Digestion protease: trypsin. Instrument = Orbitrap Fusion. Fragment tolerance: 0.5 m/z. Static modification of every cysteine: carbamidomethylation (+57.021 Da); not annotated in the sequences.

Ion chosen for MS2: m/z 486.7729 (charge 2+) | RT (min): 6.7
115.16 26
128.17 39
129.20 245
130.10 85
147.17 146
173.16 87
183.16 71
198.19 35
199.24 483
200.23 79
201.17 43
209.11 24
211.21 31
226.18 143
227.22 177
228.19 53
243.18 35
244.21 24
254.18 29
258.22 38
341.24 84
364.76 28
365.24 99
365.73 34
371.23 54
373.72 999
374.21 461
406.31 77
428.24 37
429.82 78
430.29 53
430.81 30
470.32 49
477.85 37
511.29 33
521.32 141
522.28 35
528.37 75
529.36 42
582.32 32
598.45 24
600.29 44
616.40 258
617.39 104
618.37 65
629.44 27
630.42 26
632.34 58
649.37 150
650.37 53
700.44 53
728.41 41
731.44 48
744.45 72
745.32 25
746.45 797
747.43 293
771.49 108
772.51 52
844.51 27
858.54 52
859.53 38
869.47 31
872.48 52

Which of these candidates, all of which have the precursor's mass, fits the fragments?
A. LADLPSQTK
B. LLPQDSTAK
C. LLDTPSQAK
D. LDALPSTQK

B, sequence LLPQDSTAK. Matched b and y fragment ions: 3 for A, 9 for B, 6 for C and 4 for D.

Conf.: 0.99
Fragment ions: y1+ 147.17, y4+ 406.31, y5+ 521.32, y6+ 649.37, y7+ 746.45, y7++ 373.72, y8++ 430.29, b2+ 227.22, y1-H2O+ 129.20, y6-NH3+ 632.34, y7-H2O+ 728.41, a2+ 199.24, y5+ isotope 522.28, y6+ isotope 650.37, y7+ isotope 747.43